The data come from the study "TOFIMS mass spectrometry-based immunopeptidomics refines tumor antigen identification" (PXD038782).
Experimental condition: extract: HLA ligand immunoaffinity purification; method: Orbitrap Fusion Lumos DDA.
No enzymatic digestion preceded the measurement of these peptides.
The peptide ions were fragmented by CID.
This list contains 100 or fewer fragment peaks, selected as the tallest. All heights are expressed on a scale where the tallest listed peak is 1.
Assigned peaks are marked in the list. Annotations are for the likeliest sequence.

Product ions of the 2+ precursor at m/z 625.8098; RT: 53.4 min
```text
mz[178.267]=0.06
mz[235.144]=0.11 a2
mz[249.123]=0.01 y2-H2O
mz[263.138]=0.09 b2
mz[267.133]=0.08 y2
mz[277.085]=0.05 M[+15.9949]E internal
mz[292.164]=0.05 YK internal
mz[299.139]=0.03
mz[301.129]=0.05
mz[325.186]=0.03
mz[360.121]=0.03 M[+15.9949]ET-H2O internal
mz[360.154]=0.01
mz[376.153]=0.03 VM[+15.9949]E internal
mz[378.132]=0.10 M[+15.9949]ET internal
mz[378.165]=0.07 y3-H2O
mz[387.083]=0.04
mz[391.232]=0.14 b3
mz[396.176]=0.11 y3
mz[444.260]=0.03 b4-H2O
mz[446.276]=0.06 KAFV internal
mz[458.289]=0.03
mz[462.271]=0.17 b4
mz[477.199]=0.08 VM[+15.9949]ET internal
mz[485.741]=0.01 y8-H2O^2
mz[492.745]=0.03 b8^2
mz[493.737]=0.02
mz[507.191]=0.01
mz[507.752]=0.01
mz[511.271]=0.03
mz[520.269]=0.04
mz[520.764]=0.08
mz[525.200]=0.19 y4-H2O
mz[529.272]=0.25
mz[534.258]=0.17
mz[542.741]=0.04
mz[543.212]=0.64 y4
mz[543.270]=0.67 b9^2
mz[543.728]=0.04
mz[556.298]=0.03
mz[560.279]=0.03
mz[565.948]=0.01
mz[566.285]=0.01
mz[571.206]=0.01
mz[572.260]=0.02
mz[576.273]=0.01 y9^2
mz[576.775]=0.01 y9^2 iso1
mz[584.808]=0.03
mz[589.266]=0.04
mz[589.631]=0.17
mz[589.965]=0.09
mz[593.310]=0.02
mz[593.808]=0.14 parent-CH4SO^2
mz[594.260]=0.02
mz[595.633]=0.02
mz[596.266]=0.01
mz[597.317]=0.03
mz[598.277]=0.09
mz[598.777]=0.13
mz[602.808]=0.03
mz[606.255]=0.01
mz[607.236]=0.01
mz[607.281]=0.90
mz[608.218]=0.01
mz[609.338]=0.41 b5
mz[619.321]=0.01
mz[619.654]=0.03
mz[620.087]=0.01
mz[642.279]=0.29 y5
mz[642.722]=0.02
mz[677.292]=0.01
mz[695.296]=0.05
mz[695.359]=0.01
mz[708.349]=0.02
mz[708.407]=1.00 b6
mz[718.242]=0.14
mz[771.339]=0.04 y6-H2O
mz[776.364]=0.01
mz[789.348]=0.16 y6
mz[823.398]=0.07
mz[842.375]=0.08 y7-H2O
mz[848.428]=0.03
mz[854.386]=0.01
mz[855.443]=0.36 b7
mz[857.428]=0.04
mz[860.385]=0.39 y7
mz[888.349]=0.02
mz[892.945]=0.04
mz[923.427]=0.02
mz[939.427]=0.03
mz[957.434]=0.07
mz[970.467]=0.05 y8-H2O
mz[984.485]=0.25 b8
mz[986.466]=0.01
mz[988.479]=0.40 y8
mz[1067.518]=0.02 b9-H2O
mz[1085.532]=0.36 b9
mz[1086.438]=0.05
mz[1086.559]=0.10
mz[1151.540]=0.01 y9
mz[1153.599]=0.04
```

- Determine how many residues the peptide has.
  10 amino acid residues.

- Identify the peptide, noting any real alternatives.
  1. VYKAFVM[+15.9949]ETF (firm)

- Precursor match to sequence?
  The deviation from the calculated m/z of 625.8099 is -0.2 ppm.